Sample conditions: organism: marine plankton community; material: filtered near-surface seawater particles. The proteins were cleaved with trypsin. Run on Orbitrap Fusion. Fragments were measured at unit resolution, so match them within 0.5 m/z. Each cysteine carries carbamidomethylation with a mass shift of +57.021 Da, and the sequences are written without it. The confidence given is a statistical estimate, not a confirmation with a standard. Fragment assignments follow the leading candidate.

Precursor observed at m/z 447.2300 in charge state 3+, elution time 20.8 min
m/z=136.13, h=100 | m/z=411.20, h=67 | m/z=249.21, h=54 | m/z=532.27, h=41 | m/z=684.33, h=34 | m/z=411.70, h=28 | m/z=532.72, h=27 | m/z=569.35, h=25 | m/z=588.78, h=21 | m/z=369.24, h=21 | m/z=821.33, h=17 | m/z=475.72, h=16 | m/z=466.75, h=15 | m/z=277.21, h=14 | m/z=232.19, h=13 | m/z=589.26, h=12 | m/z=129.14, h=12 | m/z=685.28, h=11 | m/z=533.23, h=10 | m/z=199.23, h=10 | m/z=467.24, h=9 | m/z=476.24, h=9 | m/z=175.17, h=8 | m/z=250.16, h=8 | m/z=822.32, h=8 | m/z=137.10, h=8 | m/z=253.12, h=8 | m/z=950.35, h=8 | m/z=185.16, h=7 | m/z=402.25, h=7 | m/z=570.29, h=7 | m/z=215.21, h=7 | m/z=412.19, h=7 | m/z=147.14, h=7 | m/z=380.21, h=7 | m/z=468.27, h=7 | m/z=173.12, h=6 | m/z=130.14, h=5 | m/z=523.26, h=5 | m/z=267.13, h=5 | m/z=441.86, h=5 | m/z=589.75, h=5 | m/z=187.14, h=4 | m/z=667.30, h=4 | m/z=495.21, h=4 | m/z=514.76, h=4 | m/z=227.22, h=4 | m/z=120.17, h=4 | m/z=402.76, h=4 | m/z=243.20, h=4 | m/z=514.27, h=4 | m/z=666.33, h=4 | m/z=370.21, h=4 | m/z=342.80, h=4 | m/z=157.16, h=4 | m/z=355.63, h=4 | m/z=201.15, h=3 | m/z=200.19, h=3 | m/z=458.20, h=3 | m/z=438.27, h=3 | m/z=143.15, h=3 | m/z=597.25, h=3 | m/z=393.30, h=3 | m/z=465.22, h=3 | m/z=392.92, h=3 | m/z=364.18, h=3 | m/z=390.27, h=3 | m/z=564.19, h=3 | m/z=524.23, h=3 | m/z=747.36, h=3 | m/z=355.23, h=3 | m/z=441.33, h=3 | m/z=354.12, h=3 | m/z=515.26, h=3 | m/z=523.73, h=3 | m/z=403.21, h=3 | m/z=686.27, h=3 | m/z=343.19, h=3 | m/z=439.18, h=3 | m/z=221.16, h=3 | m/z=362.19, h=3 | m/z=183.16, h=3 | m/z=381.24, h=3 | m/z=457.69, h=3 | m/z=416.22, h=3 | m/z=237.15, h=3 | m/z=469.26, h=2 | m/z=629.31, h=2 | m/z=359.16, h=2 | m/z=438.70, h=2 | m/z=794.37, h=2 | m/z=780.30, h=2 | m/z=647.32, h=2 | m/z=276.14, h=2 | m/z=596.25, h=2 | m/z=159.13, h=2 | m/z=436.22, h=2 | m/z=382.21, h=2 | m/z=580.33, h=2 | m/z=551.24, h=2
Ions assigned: 175.17 [y1] | 232.19 [y2] | 369.24 [y3] | 569.35 [y5] | 684.33 [y6] | 821.33 [y7] | 411.20 [y7++] | 475.72 [y8++] | 532.27 [y9++] | 588.78 [y10++] | 277.21 [b2] | 390.27 [b3] | 466.75 [y8-H2O++] | 249.21 [a2] | 136.13 [imm Y] | 370.21 [y3 isotope] | 570.29 [y5 isotope] | 685.28 [y6 isotope] | 822.32 [y7 isotope]
Plausible peptides:
#1 YLLEHDTVHGR, near certain
Modifications: none
Formula: C59H90N18O18
Theoretical neutral mass: 1338.6680 Da
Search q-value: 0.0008
Observed mass: 1338.668 Da